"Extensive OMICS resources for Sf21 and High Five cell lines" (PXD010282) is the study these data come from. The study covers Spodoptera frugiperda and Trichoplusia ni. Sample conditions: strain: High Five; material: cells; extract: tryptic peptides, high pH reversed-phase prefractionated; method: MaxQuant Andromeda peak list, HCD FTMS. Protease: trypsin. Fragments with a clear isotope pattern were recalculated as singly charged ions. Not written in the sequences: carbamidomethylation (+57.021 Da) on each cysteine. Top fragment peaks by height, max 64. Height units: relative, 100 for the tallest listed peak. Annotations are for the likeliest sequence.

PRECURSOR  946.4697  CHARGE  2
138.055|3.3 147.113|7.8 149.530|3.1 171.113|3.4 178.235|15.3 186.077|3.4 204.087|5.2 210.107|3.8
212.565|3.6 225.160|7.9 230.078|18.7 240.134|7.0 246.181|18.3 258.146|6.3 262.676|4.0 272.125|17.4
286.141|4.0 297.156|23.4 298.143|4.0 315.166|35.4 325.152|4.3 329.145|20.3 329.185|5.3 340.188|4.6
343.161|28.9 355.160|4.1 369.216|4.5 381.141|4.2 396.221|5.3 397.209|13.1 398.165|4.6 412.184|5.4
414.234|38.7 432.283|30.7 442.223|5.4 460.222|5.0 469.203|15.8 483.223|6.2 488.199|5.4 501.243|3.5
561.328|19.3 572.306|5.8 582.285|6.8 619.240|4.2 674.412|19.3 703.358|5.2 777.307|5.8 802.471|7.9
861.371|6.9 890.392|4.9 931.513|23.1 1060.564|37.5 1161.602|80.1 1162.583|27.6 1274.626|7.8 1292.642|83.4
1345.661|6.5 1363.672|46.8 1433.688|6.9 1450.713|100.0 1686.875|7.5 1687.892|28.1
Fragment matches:
| m/z | ion |
|---|---|
| 147.113 | y1 +K |
| 246.181 | y2 +V |
| 432.283 | y4 +SV |
| 561.328 | y5 +E |
| 674.412 | y6 +L |
| 802.471 | y7 +Q |
| 931.513 | y8 +E |
| 1060.564 | y9 +E |
| 1161.602 | y10 +T |
| 1292.642 | y11 +M |
| 1363.672 | y12 +A |
| 1450.713 | y13 +S |
| 272.125 | b3 +VGD |
| 329.145 | b4 +G |
| 572.306 | y10-H2O++ |
| 1274.626 | y11-H2O |
| 1345.661 | y12-H2O |
| 1433.688 | y13-NH3 |
| 582.285 | b7-H2O |
| 171.113 | int GL |
| 230.078 | int GDG |
| 240.134 | int GLS-H2O |
| 258.146 | int GLS |
| 286.141 | int DGL |
| 329.185 | int GLSA |
| 343.161 | int GDGL |
| 488.199 | int TEEQ |
Sequence: VGDGLSAMTEEQLESVVK
Assignment confidence: 99%
Also possible: n/a
Backbone bonds with an ion: 14 of 17
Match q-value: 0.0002
Observed mass: 1890.925 Da
Residues whose order the peaks leave open: V1-D3, S15-V16